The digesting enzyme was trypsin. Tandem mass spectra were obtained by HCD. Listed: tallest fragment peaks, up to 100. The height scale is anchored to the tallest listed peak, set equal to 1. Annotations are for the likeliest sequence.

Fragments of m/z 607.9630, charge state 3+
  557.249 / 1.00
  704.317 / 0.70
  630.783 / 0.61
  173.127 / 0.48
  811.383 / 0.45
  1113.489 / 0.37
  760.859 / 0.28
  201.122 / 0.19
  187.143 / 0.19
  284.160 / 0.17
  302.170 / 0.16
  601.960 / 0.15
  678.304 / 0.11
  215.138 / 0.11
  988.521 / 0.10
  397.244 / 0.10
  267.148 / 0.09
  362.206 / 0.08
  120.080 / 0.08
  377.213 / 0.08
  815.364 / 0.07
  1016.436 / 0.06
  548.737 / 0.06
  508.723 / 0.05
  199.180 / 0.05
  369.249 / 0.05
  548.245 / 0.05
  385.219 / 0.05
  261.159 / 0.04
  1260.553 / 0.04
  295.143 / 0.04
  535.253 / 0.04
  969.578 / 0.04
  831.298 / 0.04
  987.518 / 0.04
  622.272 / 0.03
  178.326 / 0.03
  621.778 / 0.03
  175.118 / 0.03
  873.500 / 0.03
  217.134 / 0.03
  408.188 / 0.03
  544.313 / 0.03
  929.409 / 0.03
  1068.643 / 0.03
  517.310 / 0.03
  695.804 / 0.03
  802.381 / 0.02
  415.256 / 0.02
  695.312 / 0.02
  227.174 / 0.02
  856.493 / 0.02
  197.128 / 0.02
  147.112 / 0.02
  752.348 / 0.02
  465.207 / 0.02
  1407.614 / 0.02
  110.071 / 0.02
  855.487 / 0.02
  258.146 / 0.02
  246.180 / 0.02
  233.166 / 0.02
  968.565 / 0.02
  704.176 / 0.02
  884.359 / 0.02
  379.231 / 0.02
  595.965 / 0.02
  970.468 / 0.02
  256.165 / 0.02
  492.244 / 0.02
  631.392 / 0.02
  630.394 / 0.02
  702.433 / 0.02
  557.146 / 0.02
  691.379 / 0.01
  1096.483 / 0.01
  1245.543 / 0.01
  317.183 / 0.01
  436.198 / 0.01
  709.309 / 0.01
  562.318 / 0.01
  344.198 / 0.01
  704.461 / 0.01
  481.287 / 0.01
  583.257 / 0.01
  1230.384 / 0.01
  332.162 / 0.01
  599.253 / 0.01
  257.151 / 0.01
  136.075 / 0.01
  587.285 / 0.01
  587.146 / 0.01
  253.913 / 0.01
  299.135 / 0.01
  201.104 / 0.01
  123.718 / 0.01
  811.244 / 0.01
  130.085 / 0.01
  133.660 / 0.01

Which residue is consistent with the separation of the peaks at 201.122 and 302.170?
Difference 101.048, in line with threonine (T) (residue mass 101.048).

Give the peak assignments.
m/z 175.118: y1
m/z 377.213: y3
m/z 492.244: y4
m/z 678.304: y6
m/z 815.364: y7
m/z 408.188: y7++
m/z 929.409: y8
m/z 465.207: y8++
m/z 1016.436: y9
m/z 508.723: y9++
m/z 1113.489: y10
m/z 557.249: y10++
m/z 1260.553: y11
m/z 630.783: y11++
m/z 1407.614: y12
m/z 704.317: y12++
m/z 760.859: y13++
m/z 811.383: y14++
m/z 201.122: b2
m/z 302.170: b3
m/z 415.256: b4
m/z 562.318: b5
m/z 548.245: y10-H2O++
m/z 548.737: y10-NH3++
m/z 621.778: y11-H2O++
m/z 622.272: y11-NH3++
m/z 695.312: y12-H2O++
m/z 695.804: y12-NH3++
m/z 752.348: y13-NH3++
m/z 802.381: y14-H2O++
m/z 284.160: b3-H2O
m/z 397.244: b4-H2O
m/z 544.313: b5-H2O
m/z 691.379: b6-H2O
m/z 173.127: a2
m/z 601.960: parent-H2O+++
m/z 187.143: int(LT-CO)
m/z 197.128: int(LT-H2O)
m/z 215.138: int(LT)
m/z 233.166: int(LF-CO)
m/z 261.159: int(LF)
m/z 267.148: int(FF-CO)
m/z 295.143: int(FF)
m/z 299.135: int(PSN)
m/z 332.162: int(FPS)
m/z 344.198: int(TLF-H2O)
m/z 362.206: int(TLF)
m/z 110.071: imm(H)
m/z 120.080: imm(F)

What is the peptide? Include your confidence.
SLTLFFPSNHGEDTTR
Reliability: 99%
Also possible: nothing close

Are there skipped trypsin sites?
It has none.

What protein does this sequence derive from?
RHTO0S10e00716g1_1 (RHTO0S_10e00716g, A0A061BCW2, Rhodotorula toruloides), residues 146 to 161; the same sequence is also encoded elsewhere (other genes: 1).